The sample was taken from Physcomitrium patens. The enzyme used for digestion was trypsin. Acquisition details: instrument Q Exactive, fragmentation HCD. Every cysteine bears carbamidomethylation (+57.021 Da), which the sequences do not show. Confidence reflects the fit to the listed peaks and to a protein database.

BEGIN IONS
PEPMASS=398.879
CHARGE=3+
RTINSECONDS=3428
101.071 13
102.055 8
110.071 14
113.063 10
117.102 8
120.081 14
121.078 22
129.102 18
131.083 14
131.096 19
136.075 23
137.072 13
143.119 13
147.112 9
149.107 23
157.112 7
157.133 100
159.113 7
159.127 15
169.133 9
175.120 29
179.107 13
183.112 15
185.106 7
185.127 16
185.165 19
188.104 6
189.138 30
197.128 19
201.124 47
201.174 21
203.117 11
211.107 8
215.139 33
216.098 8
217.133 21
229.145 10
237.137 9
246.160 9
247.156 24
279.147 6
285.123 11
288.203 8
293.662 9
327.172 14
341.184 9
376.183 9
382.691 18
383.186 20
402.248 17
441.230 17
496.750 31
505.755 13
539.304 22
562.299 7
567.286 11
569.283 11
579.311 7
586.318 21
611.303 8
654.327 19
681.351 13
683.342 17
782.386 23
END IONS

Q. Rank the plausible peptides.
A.
1) ALEVQDHNLR [near certain, 99%]

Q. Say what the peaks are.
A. 175.120 [y1], 288.203 [y2], 402.248 [y3], 539.304 [y4], 654.327 [y5], 782.386 [y6], 441.230 [y7++], 505.755 [y8++], 562.299 [y9++], 185.127 [b2], 382.691 [y6-H2O++], 383.186 [y6-NH3++], 496.750 [y8-H2O++], 157.133 [a2], 101.071 [immonium Q], 102.055 [immonium E], 110.071 [immonium H]

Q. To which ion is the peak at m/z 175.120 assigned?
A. The m/z 175.120 peak is y1, meaning the last residue (R), charge 1+.

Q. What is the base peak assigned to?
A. The signal at m/z 157.133 is annotated a2: the first 2 residues (AL), charge 1+, minus CO.